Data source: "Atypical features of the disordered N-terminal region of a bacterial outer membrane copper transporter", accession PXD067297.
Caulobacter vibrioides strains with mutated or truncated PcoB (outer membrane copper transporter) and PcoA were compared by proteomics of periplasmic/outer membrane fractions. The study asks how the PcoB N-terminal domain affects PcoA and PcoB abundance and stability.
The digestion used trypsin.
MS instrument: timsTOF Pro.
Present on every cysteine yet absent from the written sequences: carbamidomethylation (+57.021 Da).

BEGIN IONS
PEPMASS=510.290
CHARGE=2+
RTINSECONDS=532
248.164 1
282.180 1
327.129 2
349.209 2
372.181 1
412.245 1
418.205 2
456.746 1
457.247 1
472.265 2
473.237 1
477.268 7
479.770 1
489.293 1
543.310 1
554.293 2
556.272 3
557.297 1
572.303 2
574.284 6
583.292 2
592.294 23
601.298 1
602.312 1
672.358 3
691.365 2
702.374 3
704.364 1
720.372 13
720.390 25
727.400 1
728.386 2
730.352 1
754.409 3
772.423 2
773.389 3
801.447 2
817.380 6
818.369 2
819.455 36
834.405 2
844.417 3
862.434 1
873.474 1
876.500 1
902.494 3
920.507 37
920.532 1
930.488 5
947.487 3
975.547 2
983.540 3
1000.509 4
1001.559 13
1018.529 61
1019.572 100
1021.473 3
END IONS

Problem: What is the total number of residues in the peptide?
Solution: Number of residues: 10.

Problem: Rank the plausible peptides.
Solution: VTVKDGATTK (very strong)

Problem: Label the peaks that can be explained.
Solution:
y_2: 248.164
b_3-H2O: 282.180
y_3: 349.209
y_5: 477.268
b_5: 543.310
y_6-H2O: 574.284
y_6: 592.294
y_7-H2O: 702.374
y_7: 720.390
b_8-H2O: 754.409
b_8: 772.423
y_8-H2O: 801.447
y_8: 819.455
b_9: 873.474
y_9-H2O: 902.494
y_9: 920.507
prec: 1019.572
Likely interfering peptide: ALSEETGRR, charge 2, m/z 509.77; its peaks: y_4 489.293, y_7 834.405, b_8 844.417, y_8 947.487